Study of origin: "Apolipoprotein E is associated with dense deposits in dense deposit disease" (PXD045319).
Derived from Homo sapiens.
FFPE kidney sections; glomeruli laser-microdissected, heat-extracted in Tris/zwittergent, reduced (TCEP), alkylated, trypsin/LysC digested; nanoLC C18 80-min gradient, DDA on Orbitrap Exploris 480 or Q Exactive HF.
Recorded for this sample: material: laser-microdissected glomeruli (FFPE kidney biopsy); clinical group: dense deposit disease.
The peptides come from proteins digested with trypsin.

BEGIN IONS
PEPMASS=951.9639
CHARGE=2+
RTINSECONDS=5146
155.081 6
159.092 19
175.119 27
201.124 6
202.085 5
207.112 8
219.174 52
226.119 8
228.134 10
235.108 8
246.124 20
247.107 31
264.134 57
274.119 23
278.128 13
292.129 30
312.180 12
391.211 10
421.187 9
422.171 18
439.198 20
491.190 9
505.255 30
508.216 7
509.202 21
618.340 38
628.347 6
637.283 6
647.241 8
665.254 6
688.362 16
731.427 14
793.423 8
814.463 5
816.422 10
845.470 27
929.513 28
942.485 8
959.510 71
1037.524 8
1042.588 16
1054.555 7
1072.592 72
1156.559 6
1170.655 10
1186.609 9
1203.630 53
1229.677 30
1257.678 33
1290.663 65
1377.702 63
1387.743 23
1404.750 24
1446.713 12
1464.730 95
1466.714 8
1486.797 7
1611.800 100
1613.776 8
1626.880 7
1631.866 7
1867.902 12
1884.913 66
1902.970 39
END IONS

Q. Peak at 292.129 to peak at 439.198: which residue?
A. Between the peaks lies a gap of 147.069, matching phenylalanine (F), for which the residue mass is 147.068.

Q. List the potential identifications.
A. QYFSSSMLNNIINLCR - 0.99

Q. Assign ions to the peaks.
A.
- 175.119: y1
- 207.112: internal FS-CO
- 228.134: internal LN
- 235.108: internal FS
- 264.134: a2
- 274.119: b2-H2O
- 278.128: y2
- 292.129: b2
- 391.211: y3
- 421.187: b3-H2O
- 422.171: b3-NH3
- 439.198: b3
- 505.255: y4
- 508.216: b4-H2O
- 509.202: b4-NH3
- 618.340: y5
- 731.427: y6
- 845.470: y7
- 942.485: y8-NH3
- 959.510: y8
- 1072.592: y9
- 1186.609: y10-NH3
- 1203.630: y10
- 1290.663: y11
- 1377.702: y12
- 1446.713: y13-H2O
- 1464.730: y13
- 1611.800: y14